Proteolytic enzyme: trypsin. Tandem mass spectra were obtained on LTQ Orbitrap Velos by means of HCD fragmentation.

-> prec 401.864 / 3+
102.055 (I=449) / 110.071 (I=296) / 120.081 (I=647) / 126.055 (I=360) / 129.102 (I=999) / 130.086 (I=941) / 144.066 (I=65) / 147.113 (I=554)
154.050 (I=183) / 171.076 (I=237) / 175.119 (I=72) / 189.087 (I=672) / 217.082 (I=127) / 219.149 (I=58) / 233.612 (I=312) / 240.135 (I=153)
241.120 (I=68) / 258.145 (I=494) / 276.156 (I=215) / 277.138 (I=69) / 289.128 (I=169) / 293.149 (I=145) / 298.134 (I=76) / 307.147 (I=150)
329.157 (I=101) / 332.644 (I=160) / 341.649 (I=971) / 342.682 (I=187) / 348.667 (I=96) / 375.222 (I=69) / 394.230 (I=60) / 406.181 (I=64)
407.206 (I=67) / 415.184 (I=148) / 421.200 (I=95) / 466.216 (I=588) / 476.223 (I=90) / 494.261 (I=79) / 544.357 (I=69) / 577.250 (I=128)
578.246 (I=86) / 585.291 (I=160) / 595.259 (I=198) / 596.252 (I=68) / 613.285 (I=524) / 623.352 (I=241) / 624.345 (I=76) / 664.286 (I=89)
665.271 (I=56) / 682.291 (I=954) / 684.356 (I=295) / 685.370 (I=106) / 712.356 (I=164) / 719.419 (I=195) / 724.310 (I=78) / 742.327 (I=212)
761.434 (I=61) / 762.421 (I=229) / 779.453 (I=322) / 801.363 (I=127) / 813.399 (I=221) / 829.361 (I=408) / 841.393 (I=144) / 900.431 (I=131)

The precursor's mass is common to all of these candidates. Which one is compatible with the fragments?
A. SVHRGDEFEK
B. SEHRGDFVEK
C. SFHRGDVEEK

B, that is, SEHRGDFVEK.

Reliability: high, 99%
Identified fragments:
- imm(E), 102.055
- imm(H), 110.071
- imm(F), 120.081
- y(1)-H2O, 129.102
- y(1)-NH3, 130.086
- y(1), 147.113
- a(2), 189.087
- b(2), 217.082
- y(2)-H2O, 258.145
- y(2), 276.156
- internal RGD, 329.157
- b(6)-H2O 2+, 332.644
- b(6) 2+, 341.649
- y(3), 375.222
- b(7)-H2O 2+, 406.181
- b(7) 2+, 415.184
- internal HRGD, 466.216
- internal RGDF, 476.223
- b(6)-H2O, 664.286
- b(6)-NH3, 665.271
- b(6), 682.291
- a(7), 801.363
- b(7), 829.361